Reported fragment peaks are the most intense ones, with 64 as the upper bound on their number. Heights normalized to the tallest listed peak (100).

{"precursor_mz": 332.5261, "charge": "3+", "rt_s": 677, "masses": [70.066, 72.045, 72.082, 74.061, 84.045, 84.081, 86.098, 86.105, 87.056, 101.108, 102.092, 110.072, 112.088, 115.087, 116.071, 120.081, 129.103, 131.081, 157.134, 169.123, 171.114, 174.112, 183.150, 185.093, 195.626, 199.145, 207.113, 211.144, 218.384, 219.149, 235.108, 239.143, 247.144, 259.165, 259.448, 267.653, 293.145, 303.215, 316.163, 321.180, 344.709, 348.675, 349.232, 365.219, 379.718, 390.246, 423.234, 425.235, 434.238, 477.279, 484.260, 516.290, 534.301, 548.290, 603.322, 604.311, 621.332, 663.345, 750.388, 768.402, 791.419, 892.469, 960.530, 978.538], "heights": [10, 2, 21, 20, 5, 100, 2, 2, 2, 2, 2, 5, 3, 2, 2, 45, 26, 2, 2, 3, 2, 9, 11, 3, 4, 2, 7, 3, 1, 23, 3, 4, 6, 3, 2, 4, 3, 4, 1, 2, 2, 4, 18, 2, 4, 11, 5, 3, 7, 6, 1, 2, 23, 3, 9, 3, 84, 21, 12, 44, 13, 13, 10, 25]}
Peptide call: KVFSGSSKR
Assignment confidence: secure
Also possible: none
Modified residues: none
Elemental formula: C43H74N14O13
Source protein: (E2-independent) E3 ubiquitin-conjugating enzyme FATS (C10orf90, Q96M02)
Residues: 418-426
Ion assignments: 84.08 -> imm. K-NH3; 621.33 -> y6; 120.08 -> imm. F; 768.40 -> y7; 534.30 -> y5; 219.15 -> int(VF-CO); 72.08 -> imm. V; 750.39 -> y7-H2O; 390.25 -> y3; 603.32 -> y6-H2O; 207.11 -> int(FS-CO); 434.24 -> y8^2; 477.28 -> y4; 247.14 -> int(VF); 239.14 -> y4^2; 303.22 -> y2; 267.65 -> y5^2; 195.63 -> y3^2; 211.14 -> b2-NH3; 112.09 -> imm. R-NH3; 425.24 -> y8-H2O^2; 235.11 -> int(FS); 604.31 -> y6-NH3; 101.11 -> a1; 516.29 -> y5-H2O

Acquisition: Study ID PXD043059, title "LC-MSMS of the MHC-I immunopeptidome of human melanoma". The sample analysed here came from Homo sapiens. Was there a digestion step? No, the peptides were measured without protease treatment. Measured on orbitrap.